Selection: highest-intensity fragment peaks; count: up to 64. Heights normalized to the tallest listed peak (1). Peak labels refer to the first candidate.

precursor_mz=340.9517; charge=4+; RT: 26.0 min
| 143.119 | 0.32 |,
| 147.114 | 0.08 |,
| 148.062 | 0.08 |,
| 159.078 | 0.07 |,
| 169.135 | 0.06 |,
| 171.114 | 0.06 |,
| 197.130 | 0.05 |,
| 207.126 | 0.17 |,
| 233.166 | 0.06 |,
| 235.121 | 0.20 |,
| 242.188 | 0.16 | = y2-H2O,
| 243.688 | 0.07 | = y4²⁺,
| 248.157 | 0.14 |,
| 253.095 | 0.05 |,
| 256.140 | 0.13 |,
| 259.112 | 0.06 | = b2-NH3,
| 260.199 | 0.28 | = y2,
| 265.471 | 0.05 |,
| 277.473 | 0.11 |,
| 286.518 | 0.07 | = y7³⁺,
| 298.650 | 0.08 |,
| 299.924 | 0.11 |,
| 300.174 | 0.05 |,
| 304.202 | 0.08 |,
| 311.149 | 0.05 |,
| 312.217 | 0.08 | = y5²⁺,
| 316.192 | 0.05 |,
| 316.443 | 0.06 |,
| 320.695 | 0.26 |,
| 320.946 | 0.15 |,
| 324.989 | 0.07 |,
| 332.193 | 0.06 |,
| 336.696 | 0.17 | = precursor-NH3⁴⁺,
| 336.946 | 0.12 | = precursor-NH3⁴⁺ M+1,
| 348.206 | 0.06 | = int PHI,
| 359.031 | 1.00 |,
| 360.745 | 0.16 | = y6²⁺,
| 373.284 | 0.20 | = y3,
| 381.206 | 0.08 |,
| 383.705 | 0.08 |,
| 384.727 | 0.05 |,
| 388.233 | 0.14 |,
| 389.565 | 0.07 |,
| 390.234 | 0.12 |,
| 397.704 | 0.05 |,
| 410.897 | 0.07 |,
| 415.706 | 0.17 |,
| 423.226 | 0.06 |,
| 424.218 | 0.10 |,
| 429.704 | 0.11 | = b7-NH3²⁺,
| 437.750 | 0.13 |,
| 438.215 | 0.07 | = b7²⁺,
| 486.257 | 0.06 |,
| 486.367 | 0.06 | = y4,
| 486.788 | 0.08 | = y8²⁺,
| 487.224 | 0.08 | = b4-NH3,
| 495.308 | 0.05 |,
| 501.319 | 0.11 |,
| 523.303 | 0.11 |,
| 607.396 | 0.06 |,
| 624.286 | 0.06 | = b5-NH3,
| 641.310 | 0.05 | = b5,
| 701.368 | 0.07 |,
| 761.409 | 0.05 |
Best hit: KM(+15.99)LDHPHIIKL
Conf.: 0.99
Other candidates: n/a
Formula: C62H105N17O15S
Calculated monoisotopic mass: 1359.7697 Da
Precursor error: +5.9 ppm
Matched intensity: 27%
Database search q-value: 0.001
Source protein: Serine/threonine-protein kinase SIK2 (SIK2, Q9H0K1)
Location: 72-82
Protein's organism: Homo sapiens
Neutral mass: 1359.778 Da

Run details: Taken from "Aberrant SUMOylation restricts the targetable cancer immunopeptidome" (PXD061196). The sample analysed here came from Homo sapiens. Cells lysed in 1% CHAPS; HLA-A/B/C complexes immunopurified with W6/32 antibody, peptides eluted with 1% TFA, C18 desalted; nano-LC-MS/MS data-dependent acquisition on Orbitrap, unspecific Byonic search with netMHCpan binding assignment. Experimental condition: strain: Karpas-1106P; material: cells (cell line); health: primary mediastinal large B-cell lymphoma; extract: HLA class-I bound peptides (W6/32 immunopurification). Sample preparation did not include digestion with a protease. Fragmentation: HCD; instrument: Q Exactive.